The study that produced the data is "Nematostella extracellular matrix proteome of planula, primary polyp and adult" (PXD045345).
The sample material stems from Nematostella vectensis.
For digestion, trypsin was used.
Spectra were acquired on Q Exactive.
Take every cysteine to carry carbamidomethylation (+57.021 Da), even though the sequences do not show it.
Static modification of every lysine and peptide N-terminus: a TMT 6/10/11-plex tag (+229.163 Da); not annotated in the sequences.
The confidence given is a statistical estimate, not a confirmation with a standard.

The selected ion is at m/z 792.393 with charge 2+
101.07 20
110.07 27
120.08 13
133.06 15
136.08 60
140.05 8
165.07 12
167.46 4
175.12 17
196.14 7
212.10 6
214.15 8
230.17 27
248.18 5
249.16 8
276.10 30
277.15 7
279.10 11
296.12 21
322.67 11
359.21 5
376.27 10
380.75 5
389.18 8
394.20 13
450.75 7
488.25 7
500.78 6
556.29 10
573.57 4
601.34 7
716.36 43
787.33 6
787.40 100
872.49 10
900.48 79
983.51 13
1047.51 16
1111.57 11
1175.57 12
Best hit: EELDAIM(+15.99)QIYN (99%)
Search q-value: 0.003; Taxon: Nematostella vectensis; Cleavage: one end was not made by the enzyme; Stretches of unproven order: none
Peak annotations:
101.07,Q immonium
133.06,y1
136.08,Y immonium
230.17,whole tag
249.16,int(IY-CO)
276.10,int(M(+15.99)Q)
277.15,int(IY)
279.10,y2-NH3
296.12,y2
359.21,b1
389.18,int(IM(+15.99)Q)
488.25,b2
601.34,b3
716.36,b4
787.40,b5
872.49,a6
900.48,b6
983.51,b7-CH4SO
1047.51,b7
1111.57,b8-CH4SO
1175.57,b8